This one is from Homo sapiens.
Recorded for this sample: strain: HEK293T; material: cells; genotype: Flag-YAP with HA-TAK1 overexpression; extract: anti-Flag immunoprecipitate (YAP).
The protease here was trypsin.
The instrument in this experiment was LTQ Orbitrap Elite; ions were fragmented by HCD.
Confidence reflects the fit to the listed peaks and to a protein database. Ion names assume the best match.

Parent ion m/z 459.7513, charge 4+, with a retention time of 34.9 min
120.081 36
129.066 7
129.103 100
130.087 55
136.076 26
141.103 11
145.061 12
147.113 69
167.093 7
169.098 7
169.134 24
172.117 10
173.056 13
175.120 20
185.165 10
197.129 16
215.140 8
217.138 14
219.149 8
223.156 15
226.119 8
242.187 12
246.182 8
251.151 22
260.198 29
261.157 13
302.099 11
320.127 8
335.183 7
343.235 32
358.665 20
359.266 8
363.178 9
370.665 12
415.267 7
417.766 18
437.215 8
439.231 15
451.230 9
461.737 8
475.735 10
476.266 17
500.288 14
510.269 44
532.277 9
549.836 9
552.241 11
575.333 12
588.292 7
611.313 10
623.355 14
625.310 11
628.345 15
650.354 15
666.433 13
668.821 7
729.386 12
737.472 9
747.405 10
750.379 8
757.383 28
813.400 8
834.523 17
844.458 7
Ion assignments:
- 129.103: y1-H2O
- 130.087: y1-NH3
- 145.061: a2
- 147.113: y1
- 173.056: b2
- 226.119: internal PAG
- 242.187: y2-H2O
- 260.198: y2
- 302.099: b3
- 359.266: y3
- 363.178: internal HPAG
- 417.766: y8++
- 437.215: internal GELH
- 451.230: internal HIAE
- 476.266: internal PAGHL
- 552.241: b5
- 575.333: internal PAGHLV
- 666.433: y6
- 737.472: y7
- 834.523: y8
Shortlist:
- DGELHIAEHPAGHLVLK	99%
Modifications: none | Formula: C82H130N24O24
Probable second peptide in the scan: TRLEQEIATYR (3+), giving y1 175.120, y3 439.231, b4 500.288, y4 510.269, y5 623.355, b5 628.345, b6 757.383